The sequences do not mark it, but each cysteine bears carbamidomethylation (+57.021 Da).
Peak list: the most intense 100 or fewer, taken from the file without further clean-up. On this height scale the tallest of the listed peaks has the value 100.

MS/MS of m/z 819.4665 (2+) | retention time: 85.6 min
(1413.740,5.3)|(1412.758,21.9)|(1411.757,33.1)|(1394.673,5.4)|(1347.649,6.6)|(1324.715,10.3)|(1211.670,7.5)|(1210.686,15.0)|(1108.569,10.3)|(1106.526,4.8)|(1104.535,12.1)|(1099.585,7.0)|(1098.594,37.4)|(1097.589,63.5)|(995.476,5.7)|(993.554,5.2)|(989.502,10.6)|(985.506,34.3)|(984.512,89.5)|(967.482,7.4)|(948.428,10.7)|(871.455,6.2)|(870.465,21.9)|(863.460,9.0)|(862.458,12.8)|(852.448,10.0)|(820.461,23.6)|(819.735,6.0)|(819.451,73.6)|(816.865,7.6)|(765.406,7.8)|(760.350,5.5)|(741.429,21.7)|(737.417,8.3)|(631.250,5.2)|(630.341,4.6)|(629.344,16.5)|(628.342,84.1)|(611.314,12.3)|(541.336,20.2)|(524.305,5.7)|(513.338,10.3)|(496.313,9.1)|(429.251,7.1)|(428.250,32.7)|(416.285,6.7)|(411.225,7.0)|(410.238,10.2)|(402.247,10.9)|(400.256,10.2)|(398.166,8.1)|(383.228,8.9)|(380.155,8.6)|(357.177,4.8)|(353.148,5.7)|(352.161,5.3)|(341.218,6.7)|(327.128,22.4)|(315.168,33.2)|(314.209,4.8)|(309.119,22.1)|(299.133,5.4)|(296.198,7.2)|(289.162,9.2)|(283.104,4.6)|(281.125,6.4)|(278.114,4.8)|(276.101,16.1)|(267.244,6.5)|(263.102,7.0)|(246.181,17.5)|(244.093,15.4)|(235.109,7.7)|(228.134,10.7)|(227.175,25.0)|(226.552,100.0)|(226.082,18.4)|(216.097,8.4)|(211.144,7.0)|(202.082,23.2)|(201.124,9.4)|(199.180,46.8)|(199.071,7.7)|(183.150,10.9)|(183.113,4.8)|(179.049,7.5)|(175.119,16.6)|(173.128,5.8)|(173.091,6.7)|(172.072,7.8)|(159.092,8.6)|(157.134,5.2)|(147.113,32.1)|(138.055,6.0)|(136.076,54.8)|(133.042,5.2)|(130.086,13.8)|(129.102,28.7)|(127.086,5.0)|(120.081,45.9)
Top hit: IISNLINEIPEINR (0.99)
Elemental formula: C72H124N20O23
Monoisotopic mass: 1636.9148 Da
Precursor mass error: +2.2 ppm
Intensity explained: 43%
Cleavages seen: 11 of 13
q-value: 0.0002
Observed mass: 1636.918 Da
Residues the ladder does not order: P10-E11
Fragment matches: 984.512 = y8; 628.342 = y5; 1097.589 = y9; 199.180 = a2; 1098.594 = y9 isotope; 315.168 = int ISN; 1411.757 = y12; 428.250 = b4; 227.175 = b2; 870.465 = y7; 1412.758 = y12 isotope; 741.429 = y6; 541.336 = b5; 175.119 = y1; 629.344 = y5 isotope; 1210.686 = y10; 611.314 = y5-NH3; 402.247 = y3; 1324.715 = y11; 513.338 = a5; 410.238 = b4-H2O; 400.256 = a4; 289.162 = y2; 967.482 = y8-NH3; 296.198 = b3-H2O; 429.251 = b4 isotope; 411.225 = b4-NH3; 341.218 = int NLI; 524.305 = b5-NH3; 993.554 = b9-NH3; 314.209 = b3; 357.177 = int INE

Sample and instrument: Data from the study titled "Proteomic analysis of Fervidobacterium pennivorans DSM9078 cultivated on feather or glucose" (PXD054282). The sample was obtained from Fervidobacterium pennivorans DSM 9078. Experimental condition: strain: DSM 9078; genome: CP003260. The peptides come from proteins digested with trypsin. Recorded on Orbitrap Exploris 480.